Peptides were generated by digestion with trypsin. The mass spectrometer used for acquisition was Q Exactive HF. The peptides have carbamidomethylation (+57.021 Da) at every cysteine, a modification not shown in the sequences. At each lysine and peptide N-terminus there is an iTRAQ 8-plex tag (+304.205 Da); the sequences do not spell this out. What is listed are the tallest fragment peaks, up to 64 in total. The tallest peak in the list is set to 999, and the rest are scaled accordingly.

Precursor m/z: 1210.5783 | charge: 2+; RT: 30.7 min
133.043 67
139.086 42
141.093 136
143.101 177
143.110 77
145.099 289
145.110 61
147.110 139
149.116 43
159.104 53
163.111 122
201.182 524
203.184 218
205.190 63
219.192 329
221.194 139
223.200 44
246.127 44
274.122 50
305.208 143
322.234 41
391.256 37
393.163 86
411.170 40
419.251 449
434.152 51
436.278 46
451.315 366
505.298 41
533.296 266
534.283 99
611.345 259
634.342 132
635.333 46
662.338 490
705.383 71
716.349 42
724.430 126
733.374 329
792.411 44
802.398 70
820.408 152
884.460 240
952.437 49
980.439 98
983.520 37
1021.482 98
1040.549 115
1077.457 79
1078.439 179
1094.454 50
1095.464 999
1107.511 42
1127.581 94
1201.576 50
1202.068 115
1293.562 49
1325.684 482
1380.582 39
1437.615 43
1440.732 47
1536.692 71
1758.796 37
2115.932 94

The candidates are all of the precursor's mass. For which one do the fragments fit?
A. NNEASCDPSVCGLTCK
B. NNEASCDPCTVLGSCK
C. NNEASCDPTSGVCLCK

NNEASCDPTSGVCLCK, choice C.

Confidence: 99%
Fragment matches: y1 at 451.315; y2 at 611.345; y3 at 724.430; y4 at 884.460; y5 at 983.520; y6 at 1040.549; y7 at 1127.581; y9 at 1325.684; y13 at 1758.796; b1 at 419.251; b2 at 533.296; b3 at 662.338; b4 at 733.374; b5 at 820.408; b6 at 980.439; b7 at 1095.464; b9 at 1293.562; b10 at 1380.582; b11 at 1437.615; b12 at 1536.692; b4-NH3 at 716.349; b5-H2O at 802.398; b7-H2O at 1077.457; b7-NH3 at 1078.439; a1 at 391.256; a2 at 505.298; a3 at 634.342; a4 at 705.383; a5 at 792.411; a6 at 952.437; parent-H2O^2+ at 1201.576; parent-NH3^2+ at 1202.068; int. CL-CO at 246.127; int. CL at 274.122; int. CLC at 434.152; immonium C(cam) at 133.043